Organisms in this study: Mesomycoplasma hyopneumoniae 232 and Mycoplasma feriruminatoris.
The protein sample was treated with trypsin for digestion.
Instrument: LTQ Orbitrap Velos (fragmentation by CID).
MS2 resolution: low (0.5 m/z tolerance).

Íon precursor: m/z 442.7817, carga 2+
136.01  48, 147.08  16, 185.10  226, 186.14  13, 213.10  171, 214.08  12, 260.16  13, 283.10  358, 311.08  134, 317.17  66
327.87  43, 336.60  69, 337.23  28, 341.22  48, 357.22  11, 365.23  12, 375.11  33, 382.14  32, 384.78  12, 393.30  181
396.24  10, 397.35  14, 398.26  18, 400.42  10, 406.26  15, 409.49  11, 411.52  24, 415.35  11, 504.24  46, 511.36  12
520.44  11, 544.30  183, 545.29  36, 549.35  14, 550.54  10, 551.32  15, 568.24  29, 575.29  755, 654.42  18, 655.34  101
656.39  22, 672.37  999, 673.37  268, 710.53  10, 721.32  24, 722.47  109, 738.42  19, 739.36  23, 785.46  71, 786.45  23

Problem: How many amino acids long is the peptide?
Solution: Length: 8 residues.

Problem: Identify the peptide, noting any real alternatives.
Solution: VLQNIGIK
Confidence in the match: 0.99

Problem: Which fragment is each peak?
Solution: 317.17 (y3), 544.30 (y5), 672.37 (y6), 336.60 (y6^2+), 785.46 (y7), 393.30 (y7^2+), 213.10 (b2), 341.22 (b3), 568.24 (b5), 655.34 (y6-NH3), 721.32 (b7-NH3), 185.10 (a2), 545.29 (y5 isotope), 656.39 (y6-NH3 isotope), 673.37 (y6 isotope), 786.45 (y7 isotope)